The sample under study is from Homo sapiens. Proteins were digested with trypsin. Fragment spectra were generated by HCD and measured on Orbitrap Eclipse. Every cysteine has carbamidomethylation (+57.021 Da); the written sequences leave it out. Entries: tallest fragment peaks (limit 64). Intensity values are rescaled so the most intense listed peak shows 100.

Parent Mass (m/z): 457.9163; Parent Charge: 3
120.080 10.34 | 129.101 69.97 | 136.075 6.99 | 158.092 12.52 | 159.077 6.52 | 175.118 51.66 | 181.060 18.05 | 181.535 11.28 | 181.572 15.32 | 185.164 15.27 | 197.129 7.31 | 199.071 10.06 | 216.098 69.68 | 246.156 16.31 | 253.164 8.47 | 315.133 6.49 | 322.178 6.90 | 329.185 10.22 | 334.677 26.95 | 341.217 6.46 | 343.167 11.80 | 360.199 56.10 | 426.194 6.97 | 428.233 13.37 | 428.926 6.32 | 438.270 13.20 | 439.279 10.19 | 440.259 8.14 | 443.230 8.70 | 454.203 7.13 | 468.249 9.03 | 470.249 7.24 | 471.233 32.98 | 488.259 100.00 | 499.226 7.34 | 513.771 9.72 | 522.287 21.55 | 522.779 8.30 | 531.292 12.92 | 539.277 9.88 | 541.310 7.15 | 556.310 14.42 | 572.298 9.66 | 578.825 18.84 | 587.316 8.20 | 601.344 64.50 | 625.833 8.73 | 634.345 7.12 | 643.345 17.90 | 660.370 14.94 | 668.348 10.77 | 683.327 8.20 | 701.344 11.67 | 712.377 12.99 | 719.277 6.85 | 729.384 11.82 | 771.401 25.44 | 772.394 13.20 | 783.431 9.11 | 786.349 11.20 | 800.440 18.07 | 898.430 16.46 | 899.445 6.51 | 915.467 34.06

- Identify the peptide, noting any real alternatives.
  SQIKDAQLQNAR (confidence 99%)

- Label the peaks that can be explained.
  * 158.092 = y1-NH3
* 175.118 = y1
* 199.071 = b2-NH3
* 216.098 = b2
* 246.156 = y2
* 315.133 = DAQ internal
* 322.178 = b6²⁺
* 329.185 = b3
* 343.167 = y3-NH3
* 360.199 = y3
* 440.259 = b4-NH3
* 443.230 = KDAQ internal
* 470.249 = y4-H2O
* 471.233 = y4-NH3
* 488.259 = y4
* 513.771 = y9-NH3²⁺
* 522.287 = y9²⁺
* 572.298 = b5
* 578.825 = y10²⁺
* 601.344 = y5
* 634.345 = y11-NH3²⁺
* 643.345 = b6
* 712.377 = y6-NH3
* 771.401 = b7
* 800.440 = y7
* 898.430 = y8-NH3
* 915.467 = y8